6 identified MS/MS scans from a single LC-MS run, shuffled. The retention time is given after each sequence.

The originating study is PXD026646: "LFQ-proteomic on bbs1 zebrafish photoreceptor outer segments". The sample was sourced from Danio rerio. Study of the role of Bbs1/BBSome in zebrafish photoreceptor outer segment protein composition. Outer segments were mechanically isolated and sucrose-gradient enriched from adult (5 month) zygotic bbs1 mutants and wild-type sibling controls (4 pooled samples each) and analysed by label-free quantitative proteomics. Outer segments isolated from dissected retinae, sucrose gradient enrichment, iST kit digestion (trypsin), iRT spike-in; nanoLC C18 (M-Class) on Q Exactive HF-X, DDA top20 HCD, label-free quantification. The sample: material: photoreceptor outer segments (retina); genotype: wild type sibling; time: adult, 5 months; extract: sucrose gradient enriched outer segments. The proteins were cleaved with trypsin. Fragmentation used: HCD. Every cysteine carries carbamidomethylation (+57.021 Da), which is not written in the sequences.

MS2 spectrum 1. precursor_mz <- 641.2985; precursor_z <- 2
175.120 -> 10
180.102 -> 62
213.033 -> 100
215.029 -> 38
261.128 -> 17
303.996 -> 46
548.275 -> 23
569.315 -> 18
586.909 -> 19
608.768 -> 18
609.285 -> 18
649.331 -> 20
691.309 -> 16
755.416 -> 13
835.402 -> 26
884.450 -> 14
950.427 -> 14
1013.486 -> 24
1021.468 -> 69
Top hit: LM[Oxidation]ADWTASQSR (prob. 99%)
Identified fragments:
y(9) 1021.468
y(7) 835.402
y(5) 548.275
y(6) 649.331
b(2) 261.128
y(8) 950.427
y(1) 175.120
RT (min): 35.3

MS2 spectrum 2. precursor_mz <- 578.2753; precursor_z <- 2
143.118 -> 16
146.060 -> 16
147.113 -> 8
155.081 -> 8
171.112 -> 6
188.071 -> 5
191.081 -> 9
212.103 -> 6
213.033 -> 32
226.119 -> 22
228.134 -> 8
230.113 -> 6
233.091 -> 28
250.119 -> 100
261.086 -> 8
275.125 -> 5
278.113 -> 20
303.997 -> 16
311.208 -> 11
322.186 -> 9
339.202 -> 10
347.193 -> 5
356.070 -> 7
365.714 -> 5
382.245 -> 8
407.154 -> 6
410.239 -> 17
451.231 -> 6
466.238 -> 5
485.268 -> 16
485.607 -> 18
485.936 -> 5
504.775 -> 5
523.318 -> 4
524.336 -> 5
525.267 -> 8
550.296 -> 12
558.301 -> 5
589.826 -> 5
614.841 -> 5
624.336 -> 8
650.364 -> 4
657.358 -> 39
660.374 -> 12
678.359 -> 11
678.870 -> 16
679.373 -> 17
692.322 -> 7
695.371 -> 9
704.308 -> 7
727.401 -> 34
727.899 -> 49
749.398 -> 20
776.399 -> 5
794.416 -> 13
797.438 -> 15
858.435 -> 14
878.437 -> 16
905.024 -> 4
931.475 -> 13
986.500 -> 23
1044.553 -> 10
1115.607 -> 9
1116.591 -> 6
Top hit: YNEAQVEFR (prob. 99%)
Identified fragments:
a(2) 250.119
b(2) 278.113
y(6) 749.398
y(7) 878.437
y(4) 550.296
y(5) 678.359
y(2) 322.186
b(2)-17 261.086
y(3) 451.231
b(3) 407.154
RT (min): 37.9

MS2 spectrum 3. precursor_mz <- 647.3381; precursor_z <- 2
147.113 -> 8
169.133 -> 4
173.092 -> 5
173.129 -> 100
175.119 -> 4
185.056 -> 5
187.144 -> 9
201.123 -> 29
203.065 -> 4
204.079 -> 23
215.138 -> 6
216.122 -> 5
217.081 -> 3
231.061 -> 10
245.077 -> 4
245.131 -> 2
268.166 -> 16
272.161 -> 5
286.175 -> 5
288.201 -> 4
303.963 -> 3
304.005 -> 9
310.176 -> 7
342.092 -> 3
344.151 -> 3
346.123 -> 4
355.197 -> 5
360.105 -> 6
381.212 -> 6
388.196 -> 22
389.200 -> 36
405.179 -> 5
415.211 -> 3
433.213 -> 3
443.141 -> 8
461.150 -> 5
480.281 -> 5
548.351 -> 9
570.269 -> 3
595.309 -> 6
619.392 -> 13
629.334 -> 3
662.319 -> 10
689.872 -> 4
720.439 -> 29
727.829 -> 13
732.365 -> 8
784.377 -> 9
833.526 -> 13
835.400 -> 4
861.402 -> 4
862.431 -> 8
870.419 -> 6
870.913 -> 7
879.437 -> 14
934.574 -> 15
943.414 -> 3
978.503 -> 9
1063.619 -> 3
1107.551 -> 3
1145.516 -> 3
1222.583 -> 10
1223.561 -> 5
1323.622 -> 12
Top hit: DDETLTAFLLR (prob. 99%)
Identified fragments:
y(6) 720.439
LTA-18 internal 268.166
y(8) 934.574
y(7) 833.526
y(5) 619.392
b(2) 231.061
y(4) 548.351
b(4)-18 443.141
b(3) 360.105
LTA internal 286.175
b(4) 461.150
a(2) 203.065
DET internal 346.123
y(2) 288.201
y(1) 175.119
y(9) 1063.619
b(3)-18 342.092
RT (min): 97.4

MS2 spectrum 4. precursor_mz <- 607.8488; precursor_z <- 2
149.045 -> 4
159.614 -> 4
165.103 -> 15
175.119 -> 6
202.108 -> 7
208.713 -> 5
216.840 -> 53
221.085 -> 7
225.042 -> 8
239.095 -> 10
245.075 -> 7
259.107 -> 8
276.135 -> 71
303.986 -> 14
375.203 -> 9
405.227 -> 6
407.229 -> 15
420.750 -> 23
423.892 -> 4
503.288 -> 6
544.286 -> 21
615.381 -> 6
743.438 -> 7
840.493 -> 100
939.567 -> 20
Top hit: FQVPQEVLVR (prob. 99%)
Identified fragments:
y(7) 840.493
b(2) 276.135
y(7)^2 420.750
y(8) 939.567
b(3) 375.203
b(2)-17 259.107
y(6) 743.438
y(5) 615.381
y(1) 175.119
RT (min): 71.3

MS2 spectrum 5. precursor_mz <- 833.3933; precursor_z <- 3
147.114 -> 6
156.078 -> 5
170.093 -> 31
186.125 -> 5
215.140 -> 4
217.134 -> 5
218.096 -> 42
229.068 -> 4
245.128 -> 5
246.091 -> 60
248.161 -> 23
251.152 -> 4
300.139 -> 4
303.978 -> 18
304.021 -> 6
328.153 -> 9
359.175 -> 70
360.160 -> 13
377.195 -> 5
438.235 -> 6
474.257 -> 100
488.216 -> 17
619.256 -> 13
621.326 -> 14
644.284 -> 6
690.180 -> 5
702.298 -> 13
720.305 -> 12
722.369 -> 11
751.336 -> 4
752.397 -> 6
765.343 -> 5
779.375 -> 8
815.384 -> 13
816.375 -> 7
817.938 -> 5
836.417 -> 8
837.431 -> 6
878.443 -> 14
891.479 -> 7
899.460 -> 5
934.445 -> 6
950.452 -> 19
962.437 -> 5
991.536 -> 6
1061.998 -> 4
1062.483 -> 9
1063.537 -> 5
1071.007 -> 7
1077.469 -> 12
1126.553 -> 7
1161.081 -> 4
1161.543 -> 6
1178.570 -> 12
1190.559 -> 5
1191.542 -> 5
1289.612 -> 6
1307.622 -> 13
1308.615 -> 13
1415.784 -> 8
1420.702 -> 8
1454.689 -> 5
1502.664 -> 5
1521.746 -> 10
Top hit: NMIPFDQMTIEDLNNTFPETK (prob. 99%)
Identified fragments:
y(4) 474.257
b(3) 359.175
b(2) 246.091
a(2) 218.096
y(2) 248.161
y(8) 950.452
PFDQ internal 488.216
y(5) 621.326
y(11) iso1 1308.615
PFDQM internal 619.256
y(11) 1307.622
y(10) 1178.570
PFDQMT internal 720.305
y(6) 722.369
y(13) 1521.746
PET internal 328.153
y(7) 836.417
y(12) 1420.702
y(11)-18 1289.612
y(10)-17 1161.543
y(1) 147.114
PF-28 internal 217.134
PF internal 245.128
y(9) 1063.537
TI internal 215.140
b(2)-17 229.068
RT (min): 98.6

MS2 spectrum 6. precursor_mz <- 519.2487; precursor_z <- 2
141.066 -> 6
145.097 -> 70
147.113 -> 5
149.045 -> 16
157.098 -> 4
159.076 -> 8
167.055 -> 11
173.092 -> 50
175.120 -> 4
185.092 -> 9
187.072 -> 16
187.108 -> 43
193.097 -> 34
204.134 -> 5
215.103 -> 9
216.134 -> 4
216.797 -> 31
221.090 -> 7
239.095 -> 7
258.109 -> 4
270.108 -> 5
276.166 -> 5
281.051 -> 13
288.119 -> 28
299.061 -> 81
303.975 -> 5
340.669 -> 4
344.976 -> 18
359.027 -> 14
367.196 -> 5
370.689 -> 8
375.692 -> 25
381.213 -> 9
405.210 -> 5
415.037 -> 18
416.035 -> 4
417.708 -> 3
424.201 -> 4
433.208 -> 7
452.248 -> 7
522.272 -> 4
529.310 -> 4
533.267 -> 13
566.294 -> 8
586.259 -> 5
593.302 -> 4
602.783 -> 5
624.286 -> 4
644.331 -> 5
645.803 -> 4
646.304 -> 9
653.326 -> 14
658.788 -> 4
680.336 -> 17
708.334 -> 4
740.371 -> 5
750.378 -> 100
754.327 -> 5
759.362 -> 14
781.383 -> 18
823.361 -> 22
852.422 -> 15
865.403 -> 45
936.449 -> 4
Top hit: TADPSNASFK (prob. 99%)
Identified fragments:
y(7) 750.378
a(2) 145.097
b(2) 173.092
y(8) 865.403
b(3) 288.119
y(7)^2 375.692
y(6) 653.326
PS internal 185.092
y(3) 381.213
AS internal 159.076
y(5) 566.294
y(8)^2 433.208
y(4) 452.248
AS-18 internal 141.066
y(1) 147.113
b(3)-18 270.108
y(9) 936.449
PS-28 internal 157.098
y(8)-18^2 424.201
Apparently also in the isolation window: GEATFQETR, charge 2, m/z 519.75; its peaks: y(1) 175.120, b(2) 187.072, b(3) 258.109, y(2) 276.166, y(3) 405.210, y(4) 533.267, y(5) 680.336, y(6) 781.383, y(7) 852.422
RT (min): 22.7